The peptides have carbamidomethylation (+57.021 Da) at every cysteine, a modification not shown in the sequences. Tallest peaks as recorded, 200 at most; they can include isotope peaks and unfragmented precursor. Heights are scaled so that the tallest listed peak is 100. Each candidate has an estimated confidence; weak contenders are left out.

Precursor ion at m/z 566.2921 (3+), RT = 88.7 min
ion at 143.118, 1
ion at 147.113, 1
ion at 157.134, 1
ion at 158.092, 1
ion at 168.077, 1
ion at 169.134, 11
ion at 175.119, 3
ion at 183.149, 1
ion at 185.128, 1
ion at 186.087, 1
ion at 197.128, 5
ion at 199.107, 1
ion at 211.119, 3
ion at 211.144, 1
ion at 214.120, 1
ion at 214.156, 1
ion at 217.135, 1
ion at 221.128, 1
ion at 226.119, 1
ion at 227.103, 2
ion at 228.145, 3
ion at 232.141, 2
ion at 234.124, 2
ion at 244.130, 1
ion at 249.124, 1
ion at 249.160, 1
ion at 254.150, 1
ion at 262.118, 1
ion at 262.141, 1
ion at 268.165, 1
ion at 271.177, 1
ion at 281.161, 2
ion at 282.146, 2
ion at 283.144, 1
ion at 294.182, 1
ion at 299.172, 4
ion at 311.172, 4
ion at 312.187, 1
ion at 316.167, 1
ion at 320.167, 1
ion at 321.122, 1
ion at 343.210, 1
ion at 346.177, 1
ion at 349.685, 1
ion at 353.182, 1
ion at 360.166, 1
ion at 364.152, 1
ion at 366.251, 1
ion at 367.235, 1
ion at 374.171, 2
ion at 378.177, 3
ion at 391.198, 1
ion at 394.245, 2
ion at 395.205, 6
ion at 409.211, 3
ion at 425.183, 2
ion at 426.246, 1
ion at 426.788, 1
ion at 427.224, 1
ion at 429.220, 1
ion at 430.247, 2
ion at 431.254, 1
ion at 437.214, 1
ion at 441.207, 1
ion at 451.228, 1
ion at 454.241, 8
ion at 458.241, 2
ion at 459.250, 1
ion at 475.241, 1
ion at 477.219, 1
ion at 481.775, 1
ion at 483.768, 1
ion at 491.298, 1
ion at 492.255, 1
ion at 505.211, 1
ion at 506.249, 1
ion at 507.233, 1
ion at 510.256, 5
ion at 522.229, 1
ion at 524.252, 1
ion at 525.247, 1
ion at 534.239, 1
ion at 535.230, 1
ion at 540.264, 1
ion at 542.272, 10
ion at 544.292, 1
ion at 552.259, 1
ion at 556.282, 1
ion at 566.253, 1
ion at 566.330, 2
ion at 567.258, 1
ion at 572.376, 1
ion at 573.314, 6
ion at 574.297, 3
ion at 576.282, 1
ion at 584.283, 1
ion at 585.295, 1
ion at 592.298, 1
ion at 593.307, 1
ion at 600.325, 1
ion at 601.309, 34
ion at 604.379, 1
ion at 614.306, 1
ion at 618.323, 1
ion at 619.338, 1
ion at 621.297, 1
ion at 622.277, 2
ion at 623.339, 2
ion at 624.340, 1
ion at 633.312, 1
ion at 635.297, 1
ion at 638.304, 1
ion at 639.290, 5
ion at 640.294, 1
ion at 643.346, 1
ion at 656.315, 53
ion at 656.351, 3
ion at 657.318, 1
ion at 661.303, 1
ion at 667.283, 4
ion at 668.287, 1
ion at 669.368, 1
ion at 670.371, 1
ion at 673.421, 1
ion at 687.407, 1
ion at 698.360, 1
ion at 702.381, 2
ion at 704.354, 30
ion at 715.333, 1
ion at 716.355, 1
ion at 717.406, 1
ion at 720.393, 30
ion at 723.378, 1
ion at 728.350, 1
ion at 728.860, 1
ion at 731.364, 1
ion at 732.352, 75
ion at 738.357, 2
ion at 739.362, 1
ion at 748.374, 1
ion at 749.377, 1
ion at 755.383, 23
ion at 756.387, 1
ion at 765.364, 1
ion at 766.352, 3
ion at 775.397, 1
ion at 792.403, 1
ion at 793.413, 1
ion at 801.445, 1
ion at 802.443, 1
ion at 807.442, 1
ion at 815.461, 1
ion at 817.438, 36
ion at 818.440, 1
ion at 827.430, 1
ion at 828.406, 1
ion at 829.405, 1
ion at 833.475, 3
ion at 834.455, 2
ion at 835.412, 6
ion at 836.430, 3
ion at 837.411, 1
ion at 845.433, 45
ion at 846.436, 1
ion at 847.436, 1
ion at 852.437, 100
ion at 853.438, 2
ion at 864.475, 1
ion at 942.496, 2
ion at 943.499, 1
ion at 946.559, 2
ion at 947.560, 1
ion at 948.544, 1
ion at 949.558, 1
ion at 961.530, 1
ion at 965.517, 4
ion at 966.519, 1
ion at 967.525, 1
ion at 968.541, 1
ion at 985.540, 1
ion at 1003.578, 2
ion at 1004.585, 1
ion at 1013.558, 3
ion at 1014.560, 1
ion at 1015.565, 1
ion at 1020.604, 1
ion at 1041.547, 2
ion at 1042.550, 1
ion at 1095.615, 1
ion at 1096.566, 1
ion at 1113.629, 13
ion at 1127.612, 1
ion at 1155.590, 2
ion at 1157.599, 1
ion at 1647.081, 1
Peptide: ARPEFMLPVNFYGR [99%]
PTMs: none
Monoisotopic mass: 1695.8555 Da
Cleavages seen: 11 of 13
Peak annotations: 158.092 = y1-NH3, 169.134 = internal PV-CO, 175.119 = y1, 183.149 = internal LP-CO, 197.128 = internal PV, 199.107 = internal PE-CO, 211.119 = b2-NH3, 211.144 = internal LP, 214.120 = internal VN, 227.103 = internal PE, 228.145 = b2, 232.141 = y2, 234.124 = internal NF-CO, 262.118 = internal NF, 311.172 = internal PVN, 374.171 = internal PEF, 378.177 = y3-NH3, 395.205 = y3, 425.183 = internal NFY, 426.246 = a4, 437.214 = b4-NH3, 454.241 = b4, 458.241 = internal PVNF, 505.211 = internal PEFM, 524.252 = internal VNFY, 525.247 = y4-NH3, 542.272 = y4, 573.314 = a5, 584.283 = b5-NH3, 601.309 = b5, 639.290 = y5-NH3, 640.294 = y5-NH3 M+1, 656.315 = y5, 657.318 = y5 M+1, 704.354 = a6, 732.352 = b6, 738.357 = y6-NH3, 739.362 = y6-NH3 M+1, 755.383 = y6, 756.387 = y6 M+1, 817.438 = a7, 818.440 = a7 M+1, 827.430 = b7-H2O, 828.406 = b7-NH3, 835.412 = y7-NH3, 845.433 = b7, 846.436 = b7 M+1, 847.436 = b7 M+2, 852.437 = y7, 853.438 = y7 M+1, 965.517 = y8, 966.519 = y8 M+1, 1013.558 = a9, 1014.560 = a9 M+1, 1015.565 = a9 M+2, 1041.547 = b9, 1042.550 = b9 M+1, 1096.566 = y9, 1155.590 = b10
Looks chimeric with: QGLLPLTFDK (2+, m/z 566.32): 147.113 = y1, 186.087 = b2, 262.141 = y2, 299.172 = b3, 409.211 = y3, 510.256 = y4, 623.339 = y5, 720.393 = y6, 833.475 = y7, 946.559 = y8, 985.540 = b9, 1003.578 = y9

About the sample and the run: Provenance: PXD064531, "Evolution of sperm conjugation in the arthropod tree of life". Conditions of this sample: organism: Cuerna striata; material: spermatostyles (pooled from several males); extract: SDS-PAGE gel slice, in-gel tryptic digest; fraction: gel slice 3. The proteins had been digested by trypsin. Which instrument? Orbitrap Fusion Lumos.